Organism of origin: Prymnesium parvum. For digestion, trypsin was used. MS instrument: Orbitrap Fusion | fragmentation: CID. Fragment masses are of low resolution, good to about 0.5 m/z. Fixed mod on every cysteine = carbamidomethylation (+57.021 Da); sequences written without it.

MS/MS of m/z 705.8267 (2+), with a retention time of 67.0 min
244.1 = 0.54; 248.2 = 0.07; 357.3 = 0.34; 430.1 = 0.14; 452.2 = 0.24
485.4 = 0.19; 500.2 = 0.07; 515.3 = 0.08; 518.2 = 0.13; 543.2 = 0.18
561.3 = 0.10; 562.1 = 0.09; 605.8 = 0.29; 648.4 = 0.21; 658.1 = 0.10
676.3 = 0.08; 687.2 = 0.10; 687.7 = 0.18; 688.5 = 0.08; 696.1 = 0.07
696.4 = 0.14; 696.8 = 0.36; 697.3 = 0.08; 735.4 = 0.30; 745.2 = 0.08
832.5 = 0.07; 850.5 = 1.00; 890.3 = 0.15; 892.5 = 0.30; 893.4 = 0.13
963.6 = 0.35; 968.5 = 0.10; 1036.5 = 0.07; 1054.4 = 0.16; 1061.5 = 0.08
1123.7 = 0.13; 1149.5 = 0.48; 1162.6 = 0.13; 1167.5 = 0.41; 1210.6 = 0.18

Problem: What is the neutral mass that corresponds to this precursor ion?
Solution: Neutral mass: 1409.639 Da; formula: (m/z − 1.00728) × 2.

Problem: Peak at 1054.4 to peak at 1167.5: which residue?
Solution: The residue mass of leucine or isoleucine (L/I) is 113.1, which matches the gap of 113.1.

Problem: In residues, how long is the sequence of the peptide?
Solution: 12 residues in total.

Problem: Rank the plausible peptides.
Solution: EASCIDSYQLPK - 99%

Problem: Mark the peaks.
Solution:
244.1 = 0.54 y2; 248.2 = 0.07 ?; 357.3 = 0.34 y3; 430.1 = 0.14 b4-H2O; 452.2 = 0.24 ?
485.4 = 0.19 y4; 500.2 = 0.07 ?; 515.3 = 0.08 ?; 518.2 = 0.13 ?; 543.2 = 0.18 b5-H2O
561.3 = 0.10 b5; 562.1 = 0.09 ?; 605.8 = 0.29 y10++; 648.4 = 0.21 y5; 658.1 = 0.10 ?
676.3 = 0.08 b6; 687.2 = 0.10 ?; 687.7 = 0.18 ?; 688.5 = 0.08 ?; 696.1 = 0.07 ?
696.4 = 0.14 ?; 696.8 = 0.36 p-H2O++; 697.3 = 0.08 ?; 735.4 = 0.30 y6; 745.2 = 0.08 b7-H2O
832.5 = 0.07 y7-H2O; 850.5 = 1.00 y7; 890.3 = 0.15 ?; 892.5 = 0.30 ?; 893.4 = 0.13 ?
963.6 = 0.35 y8; 968.5 = 0.10 ?; 1036.5 = 0.07 b9-H2O; 1054.4 = 0.16 b9; 1061.5 = 0.08 ?
1123.7 = 0.13 y9; 1149.5 = 0.48 b10-H2O; 1162.6 = 0.13 ?; 1167.5 = 0.41 b10; 1210.6 = 0.18 y10